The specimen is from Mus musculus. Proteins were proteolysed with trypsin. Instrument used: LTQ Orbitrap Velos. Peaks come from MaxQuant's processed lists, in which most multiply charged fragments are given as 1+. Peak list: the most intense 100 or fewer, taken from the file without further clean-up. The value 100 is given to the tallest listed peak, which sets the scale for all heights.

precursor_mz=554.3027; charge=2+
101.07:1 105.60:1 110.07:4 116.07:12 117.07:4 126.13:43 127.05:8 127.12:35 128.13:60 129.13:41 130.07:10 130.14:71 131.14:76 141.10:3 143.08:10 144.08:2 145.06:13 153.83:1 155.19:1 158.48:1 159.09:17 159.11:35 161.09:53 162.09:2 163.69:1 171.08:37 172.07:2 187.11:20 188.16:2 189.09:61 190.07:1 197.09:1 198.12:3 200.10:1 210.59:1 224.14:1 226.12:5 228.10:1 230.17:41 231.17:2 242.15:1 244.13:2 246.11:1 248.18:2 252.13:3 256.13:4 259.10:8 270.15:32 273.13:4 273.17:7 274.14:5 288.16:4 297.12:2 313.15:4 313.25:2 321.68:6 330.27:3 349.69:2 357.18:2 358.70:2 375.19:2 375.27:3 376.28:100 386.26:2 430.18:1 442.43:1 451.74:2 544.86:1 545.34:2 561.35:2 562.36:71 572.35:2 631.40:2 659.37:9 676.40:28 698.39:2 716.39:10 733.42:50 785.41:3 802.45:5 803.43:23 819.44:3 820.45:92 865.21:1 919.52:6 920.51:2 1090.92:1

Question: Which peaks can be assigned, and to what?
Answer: 376.28 is y1 +K(+229.16); 562.36 is y2 +W; 676.40 is y3 +N; 733.42 is y4 +G; 820.45 is y5 +S; 919.52 is y6 +V; 189.09 is b2 +TS; 288.16 is b3 +V; 375.19 is b4 +S; 659.37 is y3-NH3; 716.39 is y4-NH3; 358.70 is y4-NH3++; 802.45 is y5-H2O; 803.43 is y5-NH3; 171.08 is b2-H2O; 270.15 is b3-H2O; 357.18 is b4-H2O; 161.09 is a2; 117.07 is internal SG-CO; 127.05 is internal SG-H2O; 144.08 is internal GN-CO; 145.06 is internal SG; 159.11 is internal SV-CO; 172.07 is internal GN; 187.11 is internal SV; 226.12 is internal VSG-H2O; 244.13 is internal VSG; 256.13 is internal SVS-H2O; 259.10 is internal SGN; 274.14 is internal SVS; 159.09 is imm(W); 230.17 is tag ion; 126.13 is reporter; 127.12 is reporter; 128.13 is reporter; 129.13 is reporter; 130.14 is reporter; 131.14 is reporter; 231.17 is tag ion iso1

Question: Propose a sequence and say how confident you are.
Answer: TSVSGNWK(+229.16)
How sure: 99%

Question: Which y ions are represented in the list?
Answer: y1, y2, y3, y4, y5 and y6.

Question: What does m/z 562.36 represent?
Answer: The peak at m/z 562.36 is y2: the last 2 residues (WK), charge 1+.

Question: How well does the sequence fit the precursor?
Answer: Against the calculated m/z of 554.3034, the error is -1.3 ppm.